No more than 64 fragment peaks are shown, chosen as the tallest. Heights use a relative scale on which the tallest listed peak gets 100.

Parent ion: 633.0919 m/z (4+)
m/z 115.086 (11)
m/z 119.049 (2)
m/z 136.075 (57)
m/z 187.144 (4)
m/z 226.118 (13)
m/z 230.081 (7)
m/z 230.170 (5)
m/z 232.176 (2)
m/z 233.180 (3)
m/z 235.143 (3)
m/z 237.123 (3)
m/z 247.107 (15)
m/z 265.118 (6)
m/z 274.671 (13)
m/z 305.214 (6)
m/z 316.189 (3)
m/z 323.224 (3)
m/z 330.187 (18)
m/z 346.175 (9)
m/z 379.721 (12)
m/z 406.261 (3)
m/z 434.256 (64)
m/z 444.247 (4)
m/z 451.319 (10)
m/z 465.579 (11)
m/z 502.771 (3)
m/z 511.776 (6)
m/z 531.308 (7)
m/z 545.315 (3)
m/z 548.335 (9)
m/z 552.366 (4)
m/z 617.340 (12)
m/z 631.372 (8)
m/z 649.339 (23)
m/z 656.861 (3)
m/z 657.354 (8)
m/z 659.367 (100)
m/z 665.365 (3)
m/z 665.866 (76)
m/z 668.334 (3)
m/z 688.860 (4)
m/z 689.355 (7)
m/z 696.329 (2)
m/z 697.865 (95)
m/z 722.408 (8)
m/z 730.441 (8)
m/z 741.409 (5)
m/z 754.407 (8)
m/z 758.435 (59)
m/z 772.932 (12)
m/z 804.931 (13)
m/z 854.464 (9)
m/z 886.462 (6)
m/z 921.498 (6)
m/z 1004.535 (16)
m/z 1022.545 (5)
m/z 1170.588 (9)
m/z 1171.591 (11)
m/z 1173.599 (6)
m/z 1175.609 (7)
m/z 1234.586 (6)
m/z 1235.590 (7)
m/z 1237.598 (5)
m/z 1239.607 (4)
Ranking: {"(tmtpro)-EPQVYTLPPSREEM(ox)TK(tmtpro)": "99%"}
Chemical formula: C99[13C]14H183N23[15N]4O35S
Calculated mass: 2528.3442 Da
Backbone bonds with an ion: 10 of 15
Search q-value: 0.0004
Fragment matches: 136.08 imm(Y); 226.12 PQ internal; 237.12 YT-CO internal; 247.11 YT-H2O internal; 265.12 YT internal; 305.21 intact tag; 406.26 a1; 434.26 b1; 451.32 y1; 465.58 y9³⁺; 531.31 b2; 552.37 y2; 617.34 y8-CH4SO²⁺; 631.37 a3; 649.34 y8²⁺; 659.37 b3; 665.87 y9-CH4SO²⁺; 688.86 y9-H2O²⁺; 689.36 y9-NH3²⁺; 696.33 PPSREE internal; 697.87 y9²⁺; 722.41 y10-CH4SO²⁺; 730.44 a4; 741.41 b4-NH3; 754.41 y10²⁺; 758.44 b4; 772.93 y11-CH4SO²⁺; 804.93 y11²⁺; 854.46 y12-CH4SO²⁺; 886.46 y12²⁺; 921.50 b5; 1004.54 b6-H2O; 1022.55 b6

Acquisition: Sample from Homo sapiens. Proteolytic enzyme: trypsin. Instrument: Orbitrap Exploris 480 (fragmentation by HCD).